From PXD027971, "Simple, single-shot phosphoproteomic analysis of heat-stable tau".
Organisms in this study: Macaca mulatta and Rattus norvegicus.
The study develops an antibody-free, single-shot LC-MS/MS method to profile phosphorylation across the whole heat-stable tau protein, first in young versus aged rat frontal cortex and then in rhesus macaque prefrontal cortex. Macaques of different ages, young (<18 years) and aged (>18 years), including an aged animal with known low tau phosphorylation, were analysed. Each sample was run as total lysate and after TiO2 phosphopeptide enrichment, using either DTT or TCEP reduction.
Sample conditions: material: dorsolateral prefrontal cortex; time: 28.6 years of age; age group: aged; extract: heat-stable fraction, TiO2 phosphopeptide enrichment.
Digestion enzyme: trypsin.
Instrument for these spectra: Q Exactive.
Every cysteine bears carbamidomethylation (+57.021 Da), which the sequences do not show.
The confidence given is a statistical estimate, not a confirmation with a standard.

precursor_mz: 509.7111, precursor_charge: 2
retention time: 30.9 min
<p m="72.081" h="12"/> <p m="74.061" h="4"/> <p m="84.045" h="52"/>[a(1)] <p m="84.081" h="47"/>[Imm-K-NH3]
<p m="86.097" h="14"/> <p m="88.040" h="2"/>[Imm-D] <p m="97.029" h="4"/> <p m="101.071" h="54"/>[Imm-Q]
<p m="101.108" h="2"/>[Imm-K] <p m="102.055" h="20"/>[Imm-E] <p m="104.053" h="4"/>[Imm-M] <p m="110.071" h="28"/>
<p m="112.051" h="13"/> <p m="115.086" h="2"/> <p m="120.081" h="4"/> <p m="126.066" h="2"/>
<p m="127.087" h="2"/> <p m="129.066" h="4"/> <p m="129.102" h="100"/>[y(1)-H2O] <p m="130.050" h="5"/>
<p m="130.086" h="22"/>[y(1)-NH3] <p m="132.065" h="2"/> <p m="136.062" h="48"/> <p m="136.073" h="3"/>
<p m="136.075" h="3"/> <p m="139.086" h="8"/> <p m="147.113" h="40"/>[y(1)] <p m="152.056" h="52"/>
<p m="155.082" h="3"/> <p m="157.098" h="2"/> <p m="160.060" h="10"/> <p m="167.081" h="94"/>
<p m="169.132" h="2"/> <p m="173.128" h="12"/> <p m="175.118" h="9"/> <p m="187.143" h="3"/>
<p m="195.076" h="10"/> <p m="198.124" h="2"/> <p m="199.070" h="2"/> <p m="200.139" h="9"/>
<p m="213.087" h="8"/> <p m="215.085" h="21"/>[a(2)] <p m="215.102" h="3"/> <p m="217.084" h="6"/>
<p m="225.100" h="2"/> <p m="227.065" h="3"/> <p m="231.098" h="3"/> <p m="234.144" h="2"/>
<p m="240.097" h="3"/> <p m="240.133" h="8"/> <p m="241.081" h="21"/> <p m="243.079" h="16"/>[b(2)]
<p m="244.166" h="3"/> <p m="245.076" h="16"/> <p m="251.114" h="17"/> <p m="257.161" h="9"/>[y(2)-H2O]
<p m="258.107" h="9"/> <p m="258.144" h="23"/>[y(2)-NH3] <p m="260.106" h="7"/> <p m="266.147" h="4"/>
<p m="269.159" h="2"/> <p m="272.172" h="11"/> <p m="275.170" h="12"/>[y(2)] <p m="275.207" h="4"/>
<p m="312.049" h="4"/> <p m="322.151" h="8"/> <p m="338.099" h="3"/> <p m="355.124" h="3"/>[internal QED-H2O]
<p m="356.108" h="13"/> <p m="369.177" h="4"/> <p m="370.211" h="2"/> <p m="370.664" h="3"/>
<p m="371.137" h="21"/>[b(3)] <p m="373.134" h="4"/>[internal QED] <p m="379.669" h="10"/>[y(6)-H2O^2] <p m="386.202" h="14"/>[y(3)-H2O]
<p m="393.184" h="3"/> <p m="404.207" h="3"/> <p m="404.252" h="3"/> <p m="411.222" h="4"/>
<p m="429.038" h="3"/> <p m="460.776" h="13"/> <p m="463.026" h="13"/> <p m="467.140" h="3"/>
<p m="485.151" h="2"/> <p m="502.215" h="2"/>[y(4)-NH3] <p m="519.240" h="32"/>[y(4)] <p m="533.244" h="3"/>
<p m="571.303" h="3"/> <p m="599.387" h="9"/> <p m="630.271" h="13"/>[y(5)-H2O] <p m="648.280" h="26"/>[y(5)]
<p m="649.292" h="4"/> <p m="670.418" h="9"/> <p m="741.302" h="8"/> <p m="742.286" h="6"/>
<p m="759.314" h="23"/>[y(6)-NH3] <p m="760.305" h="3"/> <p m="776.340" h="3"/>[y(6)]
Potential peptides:
#1 [Gln->pyro-Glu]-QMQEDEQK (almost certain)
Mass error: +0.3 ppm; Bond coverage: 5 of 7; Residues the ladder does not order: Q1-M2, D5-E6